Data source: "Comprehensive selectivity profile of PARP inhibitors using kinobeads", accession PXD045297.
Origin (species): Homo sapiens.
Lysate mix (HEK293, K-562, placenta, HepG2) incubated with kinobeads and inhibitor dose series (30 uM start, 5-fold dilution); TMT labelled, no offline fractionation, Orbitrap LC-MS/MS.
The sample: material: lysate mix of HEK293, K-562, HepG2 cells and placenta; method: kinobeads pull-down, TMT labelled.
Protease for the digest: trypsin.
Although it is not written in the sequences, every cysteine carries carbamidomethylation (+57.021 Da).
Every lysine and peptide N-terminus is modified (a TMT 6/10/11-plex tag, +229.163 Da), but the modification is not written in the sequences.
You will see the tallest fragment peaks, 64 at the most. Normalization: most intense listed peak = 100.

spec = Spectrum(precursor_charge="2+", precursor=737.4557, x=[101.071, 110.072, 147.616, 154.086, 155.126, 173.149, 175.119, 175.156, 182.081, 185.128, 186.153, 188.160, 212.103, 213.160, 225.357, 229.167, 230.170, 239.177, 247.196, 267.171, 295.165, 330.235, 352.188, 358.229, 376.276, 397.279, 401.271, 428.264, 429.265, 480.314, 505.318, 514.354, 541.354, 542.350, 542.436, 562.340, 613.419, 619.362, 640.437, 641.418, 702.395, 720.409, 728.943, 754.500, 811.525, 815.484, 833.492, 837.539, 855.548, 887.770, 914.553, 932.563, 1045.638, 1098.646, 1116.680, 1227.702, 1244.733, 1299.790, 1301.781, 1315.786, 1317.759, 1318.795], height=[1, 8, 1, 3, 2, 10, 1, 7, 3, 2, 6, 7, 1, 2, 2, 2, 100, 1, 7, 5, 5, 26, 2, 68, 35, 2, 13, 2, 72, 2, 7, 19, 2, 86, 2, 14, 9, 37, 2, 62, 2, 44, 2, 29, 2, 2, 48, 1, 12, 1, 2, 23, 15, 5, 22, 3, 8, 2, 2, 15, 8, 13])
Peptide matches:
1. QALVLTGGEK - almost certain, 99%
Modified residues: only the fixed ones; Calculated monoisotopic mass: 1472.8968 Da; Bonds covered: 9 of 9; Taxon: Homo sapiens; Observed mass: 1472.897 Da; Termini: one end was not made by the enzyme; Residues the ladder does not order: none
Marked peaks:
| m/z | ion |
|---|---|
| 101.071 | immonium Q |
| 185.128 | int. AL |
| 213.160 | int. LV |
| 230.170 | cleaved tag |
| 330.235 | a1 |
| 358.229 | b1 |
| 376.276 | y1 |
| 397.279 | int. ALVL |
| 401.271 | a2 |
| 429.265 | b2 |
| 505.318 | y2 |
| 514.354 | a3 |
| 542.350 | b3 |
| 562.340 | y3 |
| 613.419 | a4 |
| 619.362 | y4 |
| 641.418 | b4 |
| 702.395 | y5-H2O |
| 720.409 | y5 |
| 728.943 | precursor-NH3^2+ |
| 754.500 | b5 |
| 815.484 | y6-H2O |
| 833.492 | y6 |
| 837.539 | b6-H2O |
| 855.548 | b6 |
| 914.553 | y7-H2O |
| 932.563 | y7 |
| 1045.638 | y8 |
| 1116.680 | y9 |